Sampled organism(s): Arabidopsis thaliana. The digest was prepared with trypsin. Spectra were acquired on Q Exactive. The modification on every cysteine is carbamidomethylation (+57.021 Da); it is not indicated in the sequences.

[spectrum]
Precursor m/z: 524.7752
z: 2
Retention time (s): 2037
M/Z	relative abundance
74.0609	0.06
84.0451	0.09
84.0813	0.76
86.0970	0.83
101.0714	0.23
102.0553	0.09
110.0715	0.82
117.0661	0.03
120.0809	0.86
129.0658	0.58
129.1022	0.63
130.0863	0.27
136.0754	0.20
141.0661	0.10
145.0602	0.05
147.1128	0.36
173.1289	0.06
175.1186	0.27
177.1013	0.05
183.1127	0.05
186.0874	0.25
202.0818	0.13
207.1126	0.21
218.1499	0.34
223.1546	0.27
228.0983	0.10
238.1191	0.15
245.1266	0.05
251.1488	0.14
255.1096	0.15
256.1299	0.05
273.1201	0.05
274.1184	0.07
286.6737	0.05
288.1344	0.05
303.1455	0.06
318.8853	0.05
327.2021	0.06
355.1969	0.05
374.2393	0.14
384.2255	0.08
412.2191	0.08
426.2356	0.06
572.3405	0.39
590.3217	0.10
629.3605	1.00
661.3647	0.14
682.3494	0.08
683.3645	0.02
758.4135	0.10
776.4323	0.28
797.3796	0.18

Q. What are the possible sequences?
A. AGGSFGPTGVAK, probability 99%

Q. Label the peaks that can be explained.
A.
147.1128	y1
218.1499	y2
374.2393	y4
572.3405	y6
286.6737	y6++
629.3605	y7
776.4323	y8
129.0658	b2
186.0874	b3
273.1201	b4
129.1022	y1-H2O
130.0863	y1-NH3
758.4135	y8-H2O
255.1096	b4-H2O
101.0714	a2
245.1266	a4
117.0661	internal GS-CO
145.0602	internal GS
202.0818	internal GGS
238.1191	internal GPT-H2O
256.1299	internal GPT
355.1969	internal PTGV
426.2356	internal PTGVA
74.0609	T immonium
84.0813	K-NH3 immonium
120.0809	F immonium

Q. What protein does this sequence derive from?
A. Sugar transport protein 7 (STP7, O04249), residues 2 to 13.